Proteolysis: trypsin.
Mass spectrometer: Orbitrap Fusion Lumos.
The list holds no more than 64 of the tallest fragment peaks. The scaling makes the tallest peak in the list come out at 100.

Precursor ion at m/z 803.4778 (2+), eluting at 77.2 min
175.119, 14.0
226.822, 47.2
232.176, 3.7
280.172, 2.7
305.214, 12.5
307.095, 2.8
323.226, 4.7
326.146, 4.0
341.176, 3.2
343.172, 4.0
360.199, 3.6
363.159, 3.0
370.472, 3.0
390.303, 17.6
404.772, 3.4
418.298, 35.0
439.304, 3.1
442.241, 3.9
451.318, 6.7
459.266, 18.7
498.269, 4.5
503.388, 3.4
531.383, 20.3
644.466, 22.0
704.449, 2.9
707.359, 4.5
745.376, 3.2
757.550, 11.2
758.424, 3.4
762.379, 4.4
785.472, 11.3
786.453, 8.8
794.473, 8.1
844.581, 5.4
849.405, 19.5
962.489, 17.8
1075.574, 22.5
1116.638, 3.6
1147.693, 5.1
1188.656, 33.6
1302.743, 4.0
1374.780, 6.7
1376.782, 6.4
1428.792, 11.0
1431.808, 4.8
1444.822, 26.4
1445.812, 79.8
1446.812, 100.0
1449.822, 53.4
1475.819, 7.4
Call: (tmtpro)-LLLISSSEVGQR (near certain, 99%)
Monoisotopic mass: 1604.9422 Da
Measured neutral mass: 1604.941 Da
Order not fixed by the main ion series: S6-E8, G10-Q11
Annotation: 175.119 -> y1 | 305.214 -> tag ion | 343.172 -> y3-NH3 | 360.199 -> y3 | 390.303 -> a1 | 418.298 -> b1 | 442.241 -> y4-NH3 | 459.266 -> y4 | 503.388 -> a2 | 531.383 -> b2 | 644.466 -> b3 | 757.550 -> b4 | 762.379 -> y7 | 794.473 -> p-H2O²⁺ | 844.581 -> b5 | 849.405 -> y8 | 962.489 -> y9 | 1075.574 -> y10 | 1147.693 -> b8 | 1188.656 -> y11